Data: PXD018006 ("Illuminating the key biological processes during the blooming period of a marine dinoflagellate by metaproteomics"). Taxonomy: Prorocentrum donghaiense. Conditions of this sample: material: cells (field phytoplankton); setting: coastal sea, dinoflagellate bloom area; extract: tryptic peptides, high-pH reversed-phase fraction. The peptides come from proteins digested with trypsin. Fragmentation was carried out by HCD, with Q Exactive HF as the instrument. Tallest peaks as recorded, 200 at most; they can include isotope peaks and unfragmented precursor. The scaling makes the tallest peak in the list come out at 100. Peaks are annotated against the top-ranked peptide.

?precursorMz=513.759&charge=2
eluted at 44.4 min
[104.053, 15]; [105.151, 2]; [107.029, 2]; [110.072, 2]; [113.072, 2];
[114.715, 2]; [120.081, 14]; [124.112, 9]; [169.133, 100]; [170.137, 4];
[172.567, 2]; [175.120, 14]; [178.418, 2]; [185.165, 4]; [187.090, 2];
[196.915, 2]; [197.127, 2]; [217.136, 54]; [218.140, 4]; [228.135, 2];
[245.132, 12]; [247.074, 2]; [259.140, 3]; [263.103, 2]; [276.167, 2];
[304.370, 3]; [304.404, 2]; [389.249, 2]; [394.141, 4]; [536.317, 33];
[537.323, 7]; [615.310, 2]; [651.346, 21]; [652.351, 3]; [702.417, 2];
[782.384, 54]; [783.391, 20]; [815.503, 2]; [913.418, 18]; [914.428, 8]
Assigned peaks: y1 +R 175.120; y2 +T 276.167; y3 +L 389.249; y4 +F 536.317; y5 +D 651.346; y6 +M 782.384; y7 +M 913.418; b2 +LM 245.132; y2-NH3 259.140; a2 217.136; internal MD 247.074; internal DF 263.103; internal MDF 394.141; imm. M 104.053; imm. F 120.081; a2 iso1 218.140; y4 iso1 537.323; y5 iso1 652.351; y6 iso1 783.391; y7 iso1 914.428
Assignment: LMMDFLTR
Reliability: firm
From protein: Large ribosomal subunit protein uL5 C-terminal domain-containing protein (PCOR1329_LOCUS7467, A0ABN9PZN8); Residues: 143-150